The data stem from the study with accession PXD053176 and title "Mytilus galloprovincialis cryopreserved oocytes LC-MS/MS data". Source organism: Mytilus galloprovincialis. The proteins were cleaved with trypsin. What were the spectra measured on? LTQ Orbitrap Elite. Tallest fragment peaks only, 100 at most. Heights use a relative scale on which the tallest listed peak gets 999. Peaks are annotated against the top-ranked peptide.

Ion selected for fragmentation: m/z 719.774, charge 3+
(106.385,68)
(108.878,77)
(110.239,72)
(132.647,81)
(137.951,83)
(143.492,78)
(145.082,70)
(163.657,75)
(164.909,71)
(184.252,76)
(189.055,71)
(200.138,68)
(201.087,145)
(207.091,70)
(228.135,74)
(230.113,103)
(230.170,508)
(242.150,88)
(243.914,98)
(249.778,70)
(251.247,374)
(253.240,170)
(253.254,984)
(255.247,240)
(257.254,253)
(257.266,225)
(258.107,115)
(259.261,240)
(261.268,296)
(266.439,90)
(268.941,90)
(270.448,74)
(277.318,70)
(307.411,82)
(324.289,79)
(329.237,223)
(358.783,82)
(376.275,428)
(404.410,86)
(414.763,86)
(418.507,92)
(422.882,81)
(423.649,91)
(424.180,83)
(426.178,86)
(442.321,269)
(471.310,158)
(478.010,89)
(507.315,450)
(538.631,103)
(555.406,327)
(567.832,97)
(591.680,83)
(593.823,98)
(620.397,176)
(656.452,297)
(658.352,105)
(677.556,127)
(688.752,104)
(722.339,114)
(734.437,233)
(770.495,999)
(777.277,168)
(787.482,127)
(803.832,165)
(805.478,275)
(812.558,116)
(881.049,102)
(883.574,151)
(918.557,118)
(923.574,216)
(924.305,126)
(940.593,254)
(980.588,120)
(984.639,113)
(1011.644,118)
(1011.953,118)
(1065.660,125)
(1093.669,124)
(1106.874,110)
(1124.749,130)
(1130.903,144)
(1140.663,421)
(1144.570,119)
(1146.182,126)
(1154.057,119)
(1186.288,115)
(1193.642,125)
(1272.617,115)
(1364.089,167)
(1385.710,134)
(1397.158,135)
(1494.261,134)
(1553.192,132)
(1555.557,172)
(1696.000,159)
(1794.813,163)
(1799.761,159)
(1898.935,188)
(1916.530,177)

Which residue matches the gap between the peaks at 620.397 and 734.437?
That is a gap of 114.040, so it matches asparagine (N) (residue mass 114.043).

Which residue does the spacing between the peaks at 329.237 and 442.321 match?
The observed gap, 113.084, agrees with the residue mass of leucine or isoleucine (L/I), 113.084.

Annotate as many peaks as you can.
770.495 [b5], 230.170 [tag ion], 507.315 [y2], 376.275 [y1], 555.406 [b3], 656.452 [b4], 805.478 [y5], 442.321 [b2], 940.593 [b7], 734.437 [y4], 329.237 [b1], 923.574 [b7-NH3], 620.397 [y3], 883.574 [b6], 918.557 [y6], 1011.644 [b8], 258.107 [internal-GAE], 242.150 [internal-LGA]

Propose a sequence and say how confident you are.
(+229.16)-VLLTNLGAEVIANLMK(+229.16)
Estimated probability: 0.99